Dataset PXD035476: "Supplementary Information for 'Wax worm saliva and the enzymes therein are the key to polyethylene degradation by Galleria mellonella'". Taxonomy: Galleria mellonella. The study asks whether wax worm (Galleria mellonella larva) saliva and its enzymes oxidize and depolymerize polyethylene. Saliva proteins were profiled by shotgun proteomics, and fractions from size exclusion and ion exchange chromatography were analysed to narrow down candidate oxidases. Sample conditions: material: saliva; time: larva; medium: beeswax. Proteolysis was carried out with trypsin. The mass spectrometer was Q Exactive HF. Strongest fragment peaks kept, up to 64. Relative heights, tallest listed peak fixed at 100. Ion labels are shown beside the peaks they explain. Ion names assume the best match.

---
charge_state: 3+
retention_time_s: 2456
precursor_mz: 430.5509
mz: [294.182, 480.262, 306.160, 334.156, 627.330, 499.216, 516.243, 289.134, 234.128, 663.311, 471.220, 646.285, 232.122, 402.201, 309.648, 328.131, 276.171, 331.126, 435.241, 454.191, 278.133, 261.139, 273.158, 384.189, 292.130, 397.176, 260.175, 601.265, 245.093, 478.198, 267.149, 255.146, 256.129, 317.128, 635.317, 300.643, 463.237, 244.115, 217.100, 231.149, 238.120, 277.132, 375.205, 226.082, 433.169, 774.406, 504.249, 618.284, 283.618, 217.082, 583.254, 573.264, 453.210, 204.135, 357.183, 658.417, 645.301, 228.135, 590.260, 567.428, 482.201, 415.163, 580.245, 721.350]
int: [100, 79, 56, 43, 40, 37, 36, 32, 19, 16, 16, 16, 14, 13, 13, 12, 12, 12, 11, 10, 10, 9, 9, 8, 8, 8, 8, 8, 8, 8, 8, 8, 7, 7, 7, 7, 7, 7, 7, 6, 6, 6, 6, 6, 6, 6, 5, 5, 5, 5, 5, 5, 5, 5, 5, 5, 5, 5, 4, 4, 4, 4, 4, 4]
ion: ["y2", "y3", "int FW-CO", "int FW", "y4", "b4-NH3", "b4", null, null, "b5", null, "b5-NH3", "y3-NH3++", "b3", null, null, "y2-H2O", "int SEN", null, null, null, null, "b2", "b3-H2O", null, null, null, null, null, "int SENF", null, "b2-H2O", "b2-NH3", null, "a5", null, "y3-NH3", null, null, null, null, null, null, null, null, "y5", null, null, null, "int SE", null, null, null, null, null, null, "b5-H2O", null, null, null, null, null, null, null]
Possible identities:
1) [Carbamidomethyl]-KSENFFWFK - tentative
2) K[Carbamidomethyl]SENFFWFK - speculative
The site of the modification is ambiguous.
Precursor neutral mass: 1288.631 Da